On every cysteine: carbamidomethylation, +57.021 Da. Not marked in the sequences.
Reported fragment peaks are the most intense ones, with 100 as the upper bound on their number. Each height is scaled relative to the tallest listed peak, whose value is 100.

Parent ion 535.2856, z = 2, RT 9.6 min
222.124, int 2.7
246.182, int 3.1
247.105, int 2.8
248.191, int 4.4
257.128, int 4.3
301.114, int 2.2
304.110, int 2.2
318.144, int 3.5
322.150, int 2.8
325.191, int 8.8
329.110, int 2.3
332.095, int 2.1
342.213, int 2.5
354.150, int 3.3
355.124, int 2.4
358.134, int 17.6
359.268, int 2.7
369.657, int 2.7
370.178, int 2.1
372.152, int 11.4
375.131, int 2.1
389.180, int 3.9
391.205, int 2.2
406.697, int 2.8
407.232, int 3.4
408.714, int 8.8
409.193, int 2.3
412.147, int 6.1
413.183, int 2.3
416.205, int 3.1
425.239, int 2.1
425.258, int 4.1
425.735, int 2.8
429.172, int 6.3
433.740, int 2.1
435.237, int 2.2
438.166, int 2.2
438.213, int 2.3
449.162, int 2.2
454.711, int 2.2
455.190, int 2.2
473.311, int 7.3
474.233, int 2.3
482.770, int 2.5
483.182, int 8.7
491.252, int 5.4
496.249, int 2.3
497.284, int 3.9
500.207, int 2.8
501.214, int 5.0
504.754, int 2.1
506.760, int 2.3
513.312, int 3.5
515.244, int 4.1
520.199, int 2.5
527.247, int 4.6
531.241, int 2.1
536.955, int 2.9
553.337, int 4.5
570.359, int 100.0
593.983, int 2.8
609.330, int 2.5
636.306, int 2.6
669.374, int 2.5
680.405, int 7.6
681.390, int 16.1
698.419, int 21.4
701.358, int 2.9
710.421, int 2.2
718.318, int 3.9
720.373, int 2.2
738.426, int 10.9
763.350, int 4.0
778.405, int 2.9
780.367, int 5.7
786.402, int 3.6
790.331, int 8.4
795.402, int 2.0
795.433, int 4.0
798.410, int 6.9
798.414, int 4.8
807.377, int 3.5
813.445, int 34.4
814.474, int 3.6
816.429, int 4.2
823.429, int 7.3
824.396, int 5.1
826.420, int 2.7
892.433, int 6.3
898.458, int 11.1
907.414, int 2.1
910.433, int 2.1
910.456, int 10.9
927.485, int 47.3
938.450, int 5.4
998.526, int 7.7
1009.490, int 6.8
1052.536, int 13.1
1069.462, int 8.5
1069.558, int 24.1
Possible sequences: {"AANDQPNLVK": "99%"}
Molecular formula: C45H76N14O16; Calculated mass: 1068.5564 Da; Precursor mass error: +0.3 ppm; Explained intensity: 55%; Bonds covered: 8 of 9; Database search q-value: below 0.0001; From protein: Alpha-N-acetylglucosaminidase (Amuc_1220, B2URG0); Residues: 533-542; Species: Akkermansia muciniphila
What each peak is:
- 246.182: y(2)
- 359.268: y(3)
- 473.311: y(4)
- 570.359: y(5)
- 698.419: y(6)
- 813.445: y(7)
- 407.232: y(7)²⁺
- 927.485: y(8)
- 998.526: y(9)
- 257.128: b(3)
- 372.152: b(4)
- 500.207: b(5)
- 824.396: b(8)
- 553.337: y(5)-NH3
- 681.390: y(6)-NH3
- 795.433: y(7)-H2O
- 910.456: y(8)-NH3
- 491.252: y(9)-NH3²⁺
- 355.124: b(4)-NH3
- 483.182: b(5)-NH3
- 807.377: b(8)-NH3
- 1069.558: prec
- 301.114: internal AND
- 358.134: internal NDQ
- 429.172: internal ANDQ
- 455.190: internal NDQP

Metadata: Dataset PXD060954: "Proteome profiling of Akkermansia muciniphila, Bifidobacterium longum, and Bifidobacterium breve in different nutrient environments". Biological source: Akkermansia muciniphila ATCC BAA-835. Sample conditions: strain: ATCC BAA-835; treatment: monoculture; medium: BHI base medium; material: cell pellet; time: 24 h. The peptides come from proteins digested with trypsin. The data come from timsTOF Pro.